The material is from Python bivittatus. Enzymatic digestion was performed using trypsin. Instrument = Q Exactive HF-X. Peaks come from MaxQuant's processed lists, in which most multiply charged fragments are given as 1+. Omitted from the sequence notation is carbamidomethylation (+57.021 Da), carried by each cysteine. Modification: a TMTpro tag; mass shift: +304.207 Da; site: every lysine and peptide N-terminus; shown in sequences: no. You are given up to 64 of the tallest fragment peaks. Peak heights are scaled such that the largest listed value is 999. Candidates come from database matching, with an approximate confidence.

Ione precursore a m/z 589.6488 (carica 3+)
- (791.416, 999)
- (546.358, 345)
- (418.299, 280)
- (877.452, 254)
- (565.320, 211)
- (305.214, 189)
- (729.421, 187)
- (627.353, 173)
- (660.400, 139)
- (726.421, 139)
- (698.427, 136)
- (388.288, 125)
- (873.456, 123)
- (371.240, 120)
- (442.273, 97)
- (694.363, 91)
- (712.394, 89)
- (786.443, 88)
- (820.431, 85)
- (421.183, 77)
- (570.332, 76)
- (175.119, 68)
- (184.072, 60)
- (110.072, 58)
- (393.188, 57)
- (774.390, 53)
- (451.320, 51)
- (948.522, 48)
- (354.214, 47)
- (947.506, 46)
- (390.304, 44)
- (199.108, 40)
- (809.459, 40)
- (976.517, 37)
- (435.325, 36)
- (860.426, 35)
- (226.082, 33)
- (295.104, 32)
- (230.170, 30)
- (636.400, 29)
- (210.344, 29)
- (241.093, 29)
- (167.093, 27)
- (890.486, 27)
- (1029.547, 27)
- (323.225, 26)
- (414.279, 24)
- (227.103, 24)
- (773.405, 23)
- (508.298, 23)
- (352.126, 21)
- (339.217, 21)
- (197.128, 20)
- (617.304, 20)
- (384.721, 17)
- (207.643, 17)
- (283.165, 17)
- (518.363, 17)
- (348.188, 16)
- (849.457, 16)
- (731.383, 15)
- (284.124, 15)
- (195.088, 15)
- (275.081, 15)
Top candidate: LQNCGVPEGHPVR - 99%
Mods: only the fixed ones
Explained intensity: 68%
Cleavages seen: 11 of 12
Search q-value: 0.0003
Organism: Python bivittatus
Precursor neutral mass: 1765.925 Da
Order not shown by the fragments: P11-V12
Fragment ions: 110.072 = immonium H, 167.093 = int. GH-CO, 175.119 = y1, 195.088 = int. GH, 197.128 = int. VP, 199.108 = int. PE-CO, 227.103 = int. PE, 275.081 = int. NC, 283.165 = y5++, 284.124 = int. PEG, 305.214 = tag ion, 354.214 = y3-NH3, 371.240 = y3, 390.304 = a1, 418.299 = b1, 421.183 = int. PEGH, 508.298 = y4, 518.363 = a2, 546.358 = b2, 565.320 = y5, 617.304 = int. PEGHPV, 660.400 = b3, 694.363 = y6, 773.405 = y7-H2O, 774.390 = y7-NH3, 791.416 = y7, 820.431 = b4, 849.457 = a5, 860.426 = b5-NH3, 873.456 = y8-NH3, 877.452 = b5, 890.486 = y8, 947.506 = y9, 948.522 = a6, 976.517 = b6